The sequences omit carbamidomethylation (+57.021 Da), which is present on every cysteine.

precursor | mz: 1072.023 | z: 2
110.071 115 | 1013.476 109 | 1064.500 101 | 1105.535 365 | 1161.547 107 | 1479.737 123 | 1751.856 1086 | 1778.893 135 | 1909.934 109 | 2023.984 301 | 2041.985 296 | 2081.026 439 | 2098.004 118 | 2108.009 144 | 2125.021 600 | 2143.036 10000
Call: YLDSRRAQDFVQWLMNT (prob. 90%)
PTMs: none
Calculated mass: 2142.0317 Da
Matched intensity: 86%
Bonds covered: 6 of 16
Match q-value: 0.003
Order not fixed by the main ion series: Y1-D3, S4-D9, F10-Q12, W13-L14
Interpreted peaks:
1105.535 b9
1479.737 b12
1751.856 y14
1778.893 b14
1909.934 b15
2023.984 b16
2143.036 precursor

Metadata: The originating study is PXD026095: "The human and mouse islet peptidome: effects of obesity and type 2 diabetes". Species in the dataset: Homo sapiens and Mus musculus. Digestion protocol: none (no protease). Recorded on Q Exactive.